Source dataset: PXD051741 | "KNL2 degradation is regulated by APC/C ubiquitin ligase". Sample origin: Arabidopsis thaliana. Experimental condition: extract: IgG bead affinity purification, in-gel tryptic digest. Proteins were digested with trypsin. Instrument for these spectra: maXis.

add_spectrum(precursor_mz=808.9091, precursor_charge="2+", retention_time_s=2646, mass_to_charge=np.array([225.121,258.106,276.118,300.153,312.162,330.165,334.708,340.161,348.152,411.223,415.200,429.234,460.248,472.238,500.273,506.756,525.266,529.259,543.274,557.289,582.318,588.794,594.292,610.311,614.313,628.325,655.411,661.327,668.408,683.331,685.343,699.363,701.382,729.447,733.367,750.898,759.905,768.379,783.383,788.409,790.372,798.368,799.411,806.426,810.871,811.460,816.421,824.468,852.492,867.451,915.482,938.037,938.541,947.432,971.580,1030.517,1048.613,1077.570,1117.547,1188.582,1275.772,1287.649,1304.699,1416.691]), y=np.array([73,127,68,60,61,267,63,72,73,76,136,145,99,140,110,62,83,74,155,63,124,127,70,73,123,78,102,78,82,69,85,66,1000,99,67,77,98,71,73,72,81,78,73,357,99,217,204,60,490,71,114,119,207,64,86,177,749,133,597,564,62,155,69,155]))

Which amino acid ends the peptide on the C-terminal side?
Arginine, written R.

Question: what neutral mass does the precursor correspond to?
1615.804 Da, calculated as (m/z − 1.00728) × 2.

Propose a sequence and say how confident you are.
TVEVASDVNIEDVAR, 0.99

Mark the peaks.
m/z 1117.547: y(10)
m/z 1188.582: y(11)
m/z 330.165: b(3)
m/z 816.421: y(7)
m/z 1030.517: y(9)
m/z 1287.649: y(12)
m/z 1416.691: y(13)
m/z 429.234: b(4)
m/z 915.482: y(8)
m/z 500.273: b(5)
m/z 460.248: y(4)
m/z 685.343: y(6)-NH3
m/z 411.223: b(4)-H2O
m/z 783.383: b(8)-H2O
m/z 506.756: y(9)-H2O^2
m/z 300.153: int EVA

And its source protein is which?
Katanin p60 ATPase-containing subunit A1 (AAA1, Q9SEX2), residues 428 to 442.

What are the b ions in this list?
b3, b4 and b5.

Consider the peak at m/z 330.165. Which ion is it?
The peak at m/z 330.165 is b(3): the first 3 residues (TVE), charge 1+.

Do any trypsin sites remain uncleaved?
Missed sites: 0.